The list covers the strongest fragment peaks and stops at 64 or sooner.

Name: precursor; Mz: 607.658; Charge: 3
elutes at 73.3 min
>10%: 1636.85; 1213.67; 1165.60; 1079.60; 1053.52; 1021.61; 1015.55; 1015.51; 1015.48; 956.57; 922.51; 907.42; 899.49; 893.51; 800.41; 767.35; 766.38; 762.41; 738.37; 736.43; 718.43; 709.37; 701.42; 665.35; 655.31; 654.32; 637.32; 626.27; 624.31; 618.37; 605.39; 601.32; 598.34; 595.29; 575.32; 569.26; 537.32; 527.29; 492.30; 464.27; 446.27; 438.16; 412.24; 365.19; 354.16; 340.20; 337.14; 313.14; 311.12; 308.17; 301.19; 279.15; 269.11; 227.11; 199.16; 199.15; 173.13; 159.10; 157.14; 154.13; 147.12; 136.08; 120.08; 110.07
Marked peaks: y3 +AM[Oxidation]K 365.19, y4 +V 464.27, y5 +H 601.32, y7 +AQ 800.41, y8 +V 899.49, y11²⁺ +LMW 665.35, y13²⁺ +GH 762.41, y14 +L 1636.85, b5 492.30, b6 +L 605.39, b7 +M 736.43, b8 +W 922.51, y3-CH4SO 301.19, y5-CH4SO 537.32, a2 157.14, imm. H 110.07
Sequence: ALLGHLMWVAQHVAM[Oxidation]K (0.90)
PTMs: oxidation on M15
Elemental formula: C83H133N23O19S2
Calculated monoisotopic mass: 1819.9590 Da
Explained intensity: 28%
Bonds covered: 10 of 15
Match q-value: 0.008
From protein: Uncharacterized protein (CHLRE_06g273000v5, A8HVN9)
Taxon: Chlamydomonas reinhardtii
Stretches of unproven order: A1-L2, G4-H5, A10-Q11, A14-K16

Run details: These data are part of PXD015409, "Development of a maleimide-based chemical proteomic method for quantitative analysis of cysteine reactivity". Taxon: Chlamydomonas reinhardtii. The sample: strain: CC-2895 6145c mt-; genotype: wild type; material: cells; medium: Tris-acetate-phosphate (TAP); time: mid-log phase; treatment: N-propargylmaleimide labelling. The peptides result from digestion with trypsin. Recorded on TripleTOF 5600.